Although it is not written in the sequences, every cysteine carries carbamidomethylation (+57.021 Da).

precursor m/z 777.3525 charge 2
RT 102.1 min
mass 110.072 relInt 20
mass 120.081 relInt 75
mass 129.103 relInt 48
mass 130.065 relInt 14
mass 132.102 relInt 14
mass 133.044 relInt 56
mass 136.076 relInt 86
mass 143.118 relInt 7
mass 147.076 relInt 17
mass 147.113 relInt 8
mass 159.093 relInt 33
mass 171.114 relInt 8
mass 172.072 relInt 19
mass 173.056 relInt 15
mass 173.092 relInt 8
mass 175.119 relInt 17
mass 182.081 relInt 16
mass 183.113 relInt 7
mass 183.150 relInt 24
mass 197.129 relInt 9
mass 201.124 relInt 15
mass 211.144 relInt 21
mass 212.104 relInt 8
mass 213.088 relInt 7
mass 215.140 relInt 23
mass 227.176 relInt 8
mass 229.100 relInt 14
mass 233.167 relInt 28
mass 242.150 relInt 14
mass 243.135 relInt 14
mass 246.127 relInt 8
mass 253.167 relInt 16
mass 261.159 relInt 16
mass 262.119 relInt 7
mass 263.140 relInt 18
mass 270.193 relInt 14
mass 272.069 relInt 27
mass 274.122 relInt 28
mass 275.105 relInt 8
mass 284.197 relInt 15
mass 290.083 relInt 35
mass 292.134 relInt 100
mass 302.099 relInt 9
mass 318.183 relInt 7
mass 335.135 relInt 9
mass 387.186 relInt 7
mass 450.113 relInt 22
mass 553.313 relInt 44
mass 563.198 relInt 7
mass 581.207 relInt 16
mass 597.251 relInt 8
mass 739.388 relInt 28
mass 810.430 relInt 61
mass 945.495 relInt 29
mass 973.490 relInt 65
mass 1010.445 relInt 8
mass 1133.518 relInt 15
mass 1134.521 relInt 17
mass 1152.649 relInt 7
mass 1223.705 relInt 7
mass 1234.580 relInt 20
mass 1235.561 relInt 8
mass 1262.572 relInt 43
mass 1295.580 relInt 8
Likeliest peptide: LRAPDWAYCECL (99%)
Chemical formula: C68H100N18O20S2
Source protein: EGF-like domain-containing protein (NEMVEDRAFT_v1g136382, A7SX74)
Residues: 261-272
Taxon: Nematostella vectensis
Order not fixed by the main ion series: L1-R2, A3-D5
Peak assignments: y1 (132.102), C(cam) immonium (133.044), Y immonium (136.076), W immonium (159.093), b2-NH3 (253.167), b2 (270.193), y2-H2O (274.122), y2 (292.134), int CEC (450.113), b5 (553.313), y4-H2O (563.198), y4 (581.207), b6 (739.388), b7 (810.430), a8 (945.495), b8 (973.490), b9 (1133.518), b9 M+1 (1134.521), b10 (1262.572)

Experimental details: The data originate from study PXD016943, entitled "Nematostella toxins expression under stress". The material is from Nematostella vectensis. The proteins underwent trypsin digestion. MS/MS on Q Exactive, fragmentation by HCD.